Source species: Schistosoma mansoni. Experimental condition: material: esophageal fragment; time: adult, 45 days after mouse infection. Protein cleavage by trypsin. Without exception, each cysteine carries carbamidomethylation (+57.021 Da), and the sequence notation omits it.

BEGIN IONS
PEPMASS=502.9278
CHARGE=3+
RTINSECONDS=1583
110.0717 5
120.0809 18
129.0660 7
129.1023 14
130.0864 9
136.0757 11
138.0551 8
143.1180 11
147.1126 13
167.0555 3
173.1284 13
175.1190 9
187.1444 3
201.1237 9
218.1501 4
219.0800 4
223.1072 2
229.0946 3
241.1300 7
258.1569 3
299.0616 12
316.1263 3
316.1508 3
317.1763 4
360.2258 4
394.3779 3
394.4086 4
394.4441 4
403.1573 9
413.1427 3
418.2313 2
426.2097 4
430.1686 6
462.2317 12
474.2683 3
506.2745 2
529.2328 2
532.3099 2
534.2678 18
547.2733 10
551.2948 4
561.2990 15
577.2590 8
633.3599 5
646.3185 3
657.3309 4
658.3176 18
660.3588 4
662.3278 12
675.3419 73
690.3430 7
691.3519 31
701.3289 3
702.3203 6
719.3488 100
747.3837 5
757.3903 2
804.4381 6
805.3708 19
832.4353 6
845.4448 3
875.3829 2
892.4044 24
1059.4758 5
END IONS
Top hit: TRFEQGINSNNVK
Reliability: 99%
Elemental formula: C63H103N21O22
Explained intensity: 60%
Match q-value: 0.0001
Protein match: Putative cortactin (A0A3Q0KVC0)
Location: 228-240
Species: Schistosoma mansoni
Observed mass: 1505.762 Da
Order taken from the database: T1-R2, F3-E4, N11-V12
Marked peaks: immonium F 120.0809, y1-H2O 129.1023, y1-NH3 130.0864, y1 147.1126, int NN 229.0946, b2-NH3 241.1300, b2 258.1569, int NSN 316.1263, y3 360.2258, int NSNN 430.1686, y4 474.2683, a4 506.2745, b4 534.2678, y5 561.2990, y6-H2O 657.3309, y6-NH3 658.3176, b5 662.3278, y6 675.3419, a6 691.3519, b6-H2O 701.3289, b6-NH3 702.3203, b6 719.3488, a7 804.4381, b7 832.4353, y8 845.4448
Likely co-fragmented peptide: LSDLDGETR [z=2] - y1 175.1190, b2 201.1237, b3 316.1508, y4 462.2317, y5 577.2590, y6 690.3430, y7 805.3708, y8 892.4044